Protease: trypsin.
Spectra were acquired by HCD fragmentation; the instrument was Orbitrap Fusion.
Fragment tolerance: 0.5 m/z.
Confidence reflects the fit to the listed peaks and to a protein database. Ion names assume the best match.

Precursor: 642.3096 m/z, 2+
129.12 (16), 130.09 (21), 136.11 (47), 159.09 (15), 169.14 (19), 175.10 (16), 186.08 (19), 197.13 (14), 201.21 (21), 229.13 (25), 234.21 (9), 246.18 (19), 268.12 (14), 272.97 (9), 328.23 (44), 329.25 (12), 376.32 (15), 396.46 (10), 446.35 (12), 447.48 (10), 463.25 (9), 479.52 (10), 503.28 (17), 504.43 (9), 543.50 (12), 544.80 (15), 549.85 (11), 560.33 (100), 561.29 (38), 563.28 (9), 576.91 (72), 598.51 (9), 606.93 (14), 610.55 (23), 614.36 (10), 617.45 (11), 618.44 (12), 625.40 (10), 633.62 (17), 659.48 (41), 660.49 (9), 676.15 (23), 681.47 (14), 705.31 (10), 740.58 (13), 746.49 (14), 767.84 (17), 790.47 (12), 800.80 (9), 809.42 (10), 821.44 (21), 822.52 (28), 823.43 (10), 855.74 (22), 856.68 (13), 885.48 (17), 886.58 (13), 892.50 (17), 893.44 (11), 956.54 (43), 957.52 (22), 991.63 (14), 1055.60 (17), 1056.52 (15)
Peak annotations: 234.21 y2 | 376.32 y4 | 681.47 y7 | 885.48 y9 | 956.54 y10 | 1055.60 y11 | 576.91 y12++ | 229.13 b2 | 328.23 b3 | 129.12 y1-H2O | 201.21 a2 | 633.62 precursor-H2O++ | 136.11 imm Y | 957.52 y10 M+1 | 1056.52 y11 M+1
Putative peptide: MPVAGM[+15.9949]AAYAASK
Reliability: firm
PTMs: oxidation on M6 | Calculated mass: 1282.6050 Da | Precursor error: -0.3 ppm | Backbone bonds with an ion: 7 of 12 | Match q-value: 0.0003 | Order taken from the database: G5-M6, A7-Y9, S12-K13